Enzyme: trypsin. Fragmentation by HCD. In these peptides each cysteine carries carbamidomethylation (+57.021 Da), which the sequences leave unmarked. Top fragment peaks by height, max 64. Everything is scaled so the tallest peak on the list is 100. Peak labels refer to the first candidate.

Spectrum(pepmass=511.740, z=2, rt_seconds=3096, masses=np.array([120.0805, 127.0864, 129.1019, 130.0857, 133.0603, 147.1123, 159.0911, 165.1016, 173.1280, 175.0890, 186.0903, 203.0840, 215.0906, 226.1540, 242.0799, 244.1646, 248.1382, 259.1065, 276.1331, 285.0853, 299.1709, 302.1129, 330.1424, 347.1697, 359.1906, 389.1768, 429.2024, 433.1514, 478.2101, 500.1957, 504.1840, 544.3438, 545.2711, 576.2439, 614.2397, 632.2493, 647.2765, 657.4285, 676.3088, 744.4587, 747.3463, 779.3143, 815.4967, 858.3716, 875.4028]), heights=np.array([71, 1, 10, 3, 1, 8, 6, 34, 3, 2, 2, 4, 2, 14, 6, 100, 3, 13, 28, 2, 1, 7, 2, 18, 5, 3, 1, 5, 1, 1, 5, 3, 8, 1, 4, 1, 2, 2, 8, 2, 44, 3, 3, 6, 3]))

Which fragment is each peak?
147.1123 -> y1; 244.1646 -> y2; 359.1906 -> y3; 545.2711 -> y4; 676.3088 -> y5; 747.3463 -> y6; 875.4028 -> y7; 276.1331 -> b2; 347.1697 -> b3; 478.2101 -> b4; 779.3143 -> b6; 129.1019 -> y1-H2O; 130.0857 -> y1-NH3; 226.1540 -> y2-H2O; 429.2024 -> y7-H2O(2+); 259.1065 -> b2-NH3; 330.1424 -> b3-NH3; 248.1382 -> a2; 175.0890 -> internal-AM-CO; 203.0840 -> internal-AM; 302.1129 -> internal-WD; 433.1514 -> internal-MWD; 120.0805 -> immonium F; 159.0911 -> immonium W

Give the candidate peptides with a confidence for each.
{"FQAMWDPK": "99%"}

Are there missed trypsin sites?
None were missed.

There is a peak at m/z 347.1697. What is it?
m/z: 347.1697 | Ion: b3 | Description: the first 3 residues (FQA), charge 1+

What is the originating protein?
WD repeat-containing protein 76 (WDR76, Q9H967), residues 551 to 558.

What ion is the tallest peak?
That peak, m/z 244.1646, is y2: the last 2 residues (PK), charge 1+.